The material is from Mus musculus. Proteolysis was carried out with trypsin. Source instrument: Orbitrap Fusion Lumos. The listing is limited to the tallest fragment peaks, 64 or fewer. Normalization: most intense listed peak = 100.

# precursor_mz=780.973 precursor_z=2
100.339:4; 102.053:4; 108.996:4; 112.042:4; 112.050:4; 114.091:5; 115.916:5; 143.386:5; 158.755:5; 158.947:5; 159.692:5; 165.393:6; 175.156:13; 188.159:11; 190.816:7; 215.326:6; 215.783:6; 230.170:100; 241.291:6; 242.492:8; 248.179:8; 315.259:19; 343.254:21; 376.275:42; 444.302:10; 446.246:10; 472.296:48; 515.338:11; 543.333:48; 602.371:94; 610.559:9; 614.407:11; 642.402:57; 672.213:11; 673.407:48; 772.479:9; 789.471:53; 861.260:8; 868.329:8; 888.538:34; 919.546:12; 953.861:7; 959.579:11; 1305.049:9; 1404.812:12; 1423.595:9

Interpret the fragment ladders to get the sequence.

Given a precursor m/z of 780.973 and a charge of 2+, the neutral mass equals 1559.931 Da.

The y ions, taken from the C-terminus, build up from water plus a proton (19.018):
y1 376.275: +357.257 = K(+229.16)
y3 602.371: +226.096 = a gap that fits E + P (order open)
y4 673.407: +71.036 = A
y5 772.479: +99.072 = V
y6 919.546: +147.067 = F
From the last y ion up to MH+: 641.39 = a gap of unknown composition

We read the b series from the N-terminus, starting from a proton (1.007):
b1 343.254: +342.247 = L/I with the terminal +229.16
b2 472.296: +129.042 = E
b3 543.333: +71.037 = A
b4 642.402: +99.069 = V
b5 789.471: +147.069 = F
b6 888.538: +99.067 = V
b7 959.579: +71.041 = A
From the last b ion to the whole peptide (MH+ - H2O): 583.35 = a gap of unknown composition

Together the steps give [+229.1629]-LEAVFVA<gap 226.096>K[+229.1629], with each open stretch written as its mass. Leu and Ile weigh the same, so both are written L.

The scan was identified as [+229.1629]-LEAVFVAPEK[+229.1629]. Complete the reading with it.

Gap 226.096 -> PE (226.095)
Its calculated mass is 1559.933 Da, and the precursor gives 1559.931.

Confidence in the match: high, 99%
Identified fragments: imm(E) 102.053; tag ion 230.170; a1 315.259; b1 343.254; y1 376.275; a2 444.302; b2 472.296; a3 515.338; b3 543.333; y3 602.371; a4 614.407; b4 642.402; y4 673.407; y5 772.479; b5 789.471; b6 888.538; y6 919.546; b7 959.579